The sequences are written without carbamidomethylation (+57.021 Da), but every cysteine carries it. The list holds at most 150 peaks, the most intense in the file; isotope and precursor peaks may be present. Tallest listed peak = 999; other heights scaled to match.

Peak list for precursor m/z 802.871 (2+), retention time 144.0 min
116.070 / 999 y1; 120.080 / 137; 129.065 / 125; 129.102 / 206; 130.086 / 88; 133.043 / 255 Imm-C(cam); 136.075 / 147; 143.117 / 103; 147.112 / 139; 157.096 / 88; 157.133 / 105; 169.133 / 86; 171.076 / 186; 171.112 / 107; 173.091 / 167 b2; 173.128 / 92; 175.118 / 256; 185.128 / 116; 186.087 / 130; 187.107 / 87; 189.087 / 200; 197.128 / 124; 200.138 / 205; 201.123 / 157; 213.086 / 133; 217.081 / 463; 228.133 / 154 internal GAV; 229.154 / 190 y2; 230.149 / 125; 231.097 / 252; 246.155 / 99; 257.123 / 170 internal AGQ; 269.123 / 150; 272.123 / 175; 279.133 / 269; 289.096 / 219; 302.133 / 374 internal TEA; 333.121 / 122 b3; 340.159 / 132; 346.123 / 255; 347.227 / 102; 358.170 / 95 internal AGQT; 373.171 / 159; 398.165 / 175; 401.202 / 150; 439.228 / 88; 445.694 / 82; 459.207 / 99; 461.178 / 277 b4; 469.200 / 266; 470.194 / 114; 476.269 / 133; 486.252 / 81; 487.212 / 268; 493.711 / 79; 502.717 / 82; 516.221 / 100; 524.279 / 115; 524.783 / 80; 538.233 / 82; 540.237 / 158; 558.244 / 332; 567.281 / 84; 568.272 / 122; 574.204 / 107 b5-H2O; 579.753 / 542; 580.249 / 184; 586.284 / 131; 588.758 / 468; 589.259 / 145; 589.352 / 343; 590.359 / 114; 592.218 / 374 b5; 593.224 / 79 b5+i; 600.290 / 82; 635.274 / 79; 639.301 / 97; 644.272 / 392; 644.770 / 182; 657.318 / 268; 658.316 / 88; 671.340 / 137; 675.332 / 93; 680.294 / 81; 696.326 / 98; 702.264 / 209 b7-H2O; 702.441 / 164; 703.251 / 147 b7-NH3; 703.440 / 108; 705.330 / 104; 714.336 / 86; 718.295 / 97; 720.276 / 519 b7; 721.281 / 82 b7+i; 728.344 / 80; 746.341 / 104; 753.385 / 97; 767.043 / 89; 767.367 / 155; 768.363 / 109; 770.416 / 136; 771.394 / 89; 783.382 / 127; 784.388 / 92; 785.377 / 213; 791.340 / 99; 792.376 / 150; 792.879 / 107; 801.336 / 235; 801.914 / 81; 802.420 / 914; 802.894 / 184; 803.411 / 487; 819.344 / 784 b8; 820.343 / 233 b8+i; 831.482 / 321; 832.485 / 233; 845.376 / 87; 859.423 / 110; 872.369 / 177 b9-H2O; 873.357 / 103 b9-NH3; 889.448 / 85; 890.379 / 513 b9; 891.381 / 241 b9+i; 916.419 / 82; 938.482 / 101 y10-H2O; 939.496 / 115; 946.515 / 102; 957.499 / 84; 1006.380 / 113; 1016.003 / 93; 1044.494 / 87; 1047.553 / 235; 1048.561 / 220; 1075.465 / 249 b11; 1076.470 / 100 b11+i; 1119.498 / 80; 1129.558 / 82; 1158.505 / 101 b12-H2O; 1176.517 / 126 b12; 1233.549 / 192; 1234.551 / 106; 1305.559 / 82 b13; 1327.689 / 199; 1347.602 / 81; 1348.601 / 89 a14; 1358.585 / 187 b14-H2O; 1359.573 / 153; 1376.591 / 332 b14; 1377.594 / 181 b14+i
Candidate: TACQMGAVAGQTEAIP (99%)
Modifications: only the fixed ones; Formula: C65H109N19O24S2; Calculated monoisotopic mass: 1603.7334 Da; Intensity explained: 30%; Backbone bonds with an ion: 12 of 15; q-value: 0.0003; Precursor neutral mass: 1603.727 Da

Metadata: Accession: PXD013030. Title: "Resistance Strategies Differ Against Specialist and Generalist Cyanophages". Conditions of this sample: organism: Synechococcus; treatment: cyanophage infection. The protein sample was treated with trypsin for digestion. Fragmentation: HCD; instrument: Q Exactive.